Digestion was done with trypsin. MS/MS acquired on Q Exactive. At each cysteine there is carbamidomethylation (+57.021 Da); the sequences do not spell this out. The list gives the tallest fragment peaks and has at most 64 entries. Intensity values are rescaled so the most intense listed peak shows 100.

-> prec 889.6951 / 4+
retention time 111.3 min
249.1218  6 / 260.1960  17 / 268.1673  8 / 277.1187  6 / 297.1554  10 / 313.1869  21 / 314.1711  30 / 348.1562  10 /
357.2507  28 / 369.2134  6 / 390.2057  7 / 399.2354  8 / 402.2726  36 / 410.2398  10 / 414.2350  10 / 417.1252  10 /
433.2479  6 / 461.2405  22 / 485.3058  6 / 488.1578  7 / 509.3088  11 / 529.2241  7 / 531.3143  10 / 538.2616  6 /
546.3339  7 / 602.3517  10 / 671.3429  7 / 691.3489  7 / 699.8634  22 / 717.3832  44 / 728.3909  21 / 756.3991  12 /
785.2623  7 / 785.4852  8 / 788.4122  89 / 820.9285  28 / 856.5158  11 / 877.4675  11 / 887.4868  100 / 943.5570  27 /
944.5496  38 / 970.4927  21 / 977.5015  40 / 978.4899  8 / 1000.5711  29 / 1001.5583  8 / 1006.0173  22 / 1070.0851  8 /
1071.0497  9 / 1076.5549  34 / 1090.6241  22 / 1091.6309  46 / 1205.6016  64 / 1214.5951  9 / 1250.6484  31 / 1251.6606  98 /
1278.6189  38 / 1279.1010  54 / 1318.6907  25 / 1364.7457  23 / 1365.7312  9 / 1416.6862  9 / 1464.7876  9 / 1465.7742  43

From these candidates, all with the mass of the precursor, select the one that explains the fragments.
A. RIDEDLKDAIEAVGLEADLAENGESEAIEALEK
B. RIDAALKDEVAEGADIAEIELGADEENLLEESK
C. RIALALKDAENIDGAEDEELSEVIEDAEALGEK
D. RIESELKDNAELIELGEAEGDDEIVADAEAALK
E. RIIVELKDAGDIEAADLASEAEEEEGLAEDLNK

Pick D, RIESELKDNAELIELGEAEGDDEIVADAEAALK. b and y ions matched to peaks: 2 for A, 0 for B, 2 for C, 18 for D and 0 for E.

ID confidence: very strong, 99%
Fragment matches:
y2	260.1960
int(AEL)	314.1711
b3	399.2354
y4	402.2726
int(EGDD)	417.1252
y5	531.3143
y6	602.3517
y13-H2O++	671.3429
b12-NH3++	691.3489
b12++	699.8634
y7	717.3832
b6	728.3909
b13++	756.3991
y8	788.4122
b14++	820.9285
b15++	877.4675
y9	887.4868
b17++	970.4927
y10	1000.5711
b18++	1006.0173
b23++	1278.6189
y14	1416.6862
Another precursor seems to contribute: VNVTLCFSAAQAILAAK (2+, m/z 888.99): b3 313.1869, b4 414.2350, y8 785.4852, y10 943.5570, y11 1090.6241, y12 1250.6484, y14 1464.7876